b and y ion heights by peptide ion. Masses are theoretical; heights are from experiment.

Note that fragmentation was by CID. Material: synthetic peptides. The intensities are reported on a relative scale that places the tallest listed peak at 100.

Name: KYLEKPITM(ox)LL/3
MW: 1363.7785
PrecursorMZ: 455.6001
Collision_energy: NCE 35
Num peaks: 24
132.102 3 y_1
203.128 1 b_3(2+)
245.186 3 y_2
292.166 1 b_2
331.697 1 b_5(2+)
380.224 1 b_6(2+)
392.221 1 y_3
405.250 2 b_3
416.254 1 y_7(2+)
436.766 4 b_7(2+)
487.289 1 b_8(2+)
493.269 2 y_4
534.292 6 b_4
537.317 1 y_9(2+)
560.807 27 b_9(2+)
606.353 1 y_5
617.349 100 b_10(2+)
662.387 1 b_5
703.406 1 y_6
831.501 1 y_7
872.524 1 b_7
960.543 1 y_8
973.572 1 b_8
1073.627 1 y_9

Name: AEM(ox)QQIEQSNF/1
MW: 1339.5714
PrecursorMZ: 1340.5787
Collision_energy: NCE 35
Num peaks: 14
476.181 7 b_4
495.220 2 y_4
604.240 28 b_5
624.262 3 y_5
717.324 89 b_6
737.346 13 y_6
846.366 70 b_7
865.405 12 y_7
974.425 100 b_8
993.464 9 y_8
1061.457 87 b_9
1140.499 29 y_9
1175.500 76 b_10
1269.542 3 y_10

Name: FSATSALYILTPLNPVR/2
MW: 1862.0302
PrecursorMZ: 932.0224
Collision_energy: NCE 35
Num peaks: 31
274.187 1 y_2
371.240 5 y_3
407.193 1 b_4
455.279 1 y_8(2+)
485.283 4 y_4
494.225 1 b_5
511.821 1 y_9(2+)
565.262 2 b_6
598.367 1 y_5
678.346 3 b_7
685.414 1 y_12(2+)
695.420 100 y_6
779.454 2 y_14(2+)
796.468 91 y_7
841.409 6 b_8
858.488 1 y_16(2+)
909.552 29 y_8
954.493 10 b_9
1022.636 17 y_9
1067.577 33 b_10
1168.625 30 b_11
1185.699 15 y_10
1265.678 1 b_12
1298.783 5 y_11
1369.820 1 y_12
1378.762 3 b_13
1456.852 1 y_13
1492.805 5 b_14
1557.900 1 y_14
1589.857 1 b_15
1688.926 1 b_16

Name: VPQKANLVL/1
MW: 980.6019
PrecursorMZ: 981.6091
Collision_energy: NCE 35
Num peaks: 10
325.187 1 b_3
453.282 4 b_4
458.297 1 y_4
524.319 4 b_5
638.362 6 b_6
657.429 5 y_6
751.446 45 b_7
785.488 3 y_7
850.515 100 b_8
882.541 3 y_8

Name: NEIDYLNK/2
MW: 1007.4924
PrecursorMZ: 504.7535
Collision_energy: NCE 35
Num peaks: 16
147.113 6 y_1
244.093 12 b_2
261.156 17 y_2
269.155 2 y_4(2+)
326.669 3 y_5(2+)
357.177 5 b_3
374.240 19 y_3
447.732 100 y_7(2+)
472.204 81 b_4
537.303 1 y_4
635.267 12 b_5
652.330 5 y_5
748.351 54 b_6
765.414 2 y_6
862.394 11 b_7
894.457 13 y_7

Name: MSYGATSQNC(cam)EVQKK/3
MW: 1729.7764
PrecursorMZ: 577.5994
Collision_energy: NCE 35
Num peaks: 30
202.137 1 y_3(2+)
219.080 8 b_2
275.208 1 y_2
316.192 1 y_5(2+)
382.143 2 b_3
396.208 1 y_6(2+)
403.266 1 y_3
439.165 2 b_4
453.229 1 y_7(2+)
502.335 1 y_4
510.202 1 b_5
517.258 1 y_8(2+)
560.774 4 y_9(2+)
611.249 15 b_6
611.298 15 y_10(2+)
631.377 1 y_5
646.817 11 y_11(2+)
675.328 38 y_12(2+)
698.281 1 b_7
756.859 83 y_13(2+)
791.408 9 y_6
800.375 100 y_14(2+)
826.340 1 b_8
905.451 1 y_7
940.383 1 b_9
1033.510 1 y_8
1100.414 1 b_10
1120.542 1 y_9
1221.589 1 y_10
1229.456 1 b_11

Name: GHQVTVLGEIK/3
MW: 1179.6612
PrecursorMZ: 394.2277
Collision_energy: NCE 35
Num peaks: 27
147.113 1 y_1
195.088 1 b_2
195.123 1 y_3(2+)
211.611 1 b_4(2+)
223.634 1 y_4(2+)
260.197 3 y_2
262.135 14 b_5(2+)
280.176 43 y_5(2+)
311.669 19 b_6(2+)
323.146 2 b_3
329.710 14 y_6(2+)
368.211 100 b_7(2+)
380.234 3 y_7(2+)
389.239 1 y_3
422.215 3 b_4
429.768 1 y_8(2+)
446.261 83 y_4
461.243 3 b_9(2+)
517.785 1 b_10(2+)
523.262 8 b_5
559.345 39 y_5
562.327 1 y_10(2+)
622.331 22 b_6
658.413 10 y_6
735.415 1 b_7
759.461 1 y_7
921.479 1 b_9

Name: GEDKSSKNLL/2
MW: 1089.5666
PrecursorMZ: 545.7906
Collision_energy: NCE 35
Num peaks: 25
187.071 10 b_2
245.186 10 y_2
259.116 1 b_5(2+)
287.682 1 y_5(2+)
302.098 6 b_3
331.198 1 y_6(2+)
359.229 3 y_3
366.680 2 b_7(2+)
395.245 21 y_7(2+)
423.701 16 b_8(2+)
430.193 11 b_4
452.759 100 y_8(2+)
480.243 90 b_9(2+)
487.324 6 y_4
517.225 11 b_5
517.280 11 y_9(2+)
574.356 12 y_5
604.257 13 b_6
661.388 39 y_6
732.352 31 b_7
789.483 7 y_7
846.395 9 b_8
904.510 8 y_8
959.479 4 b_9
1033.552 1 y_9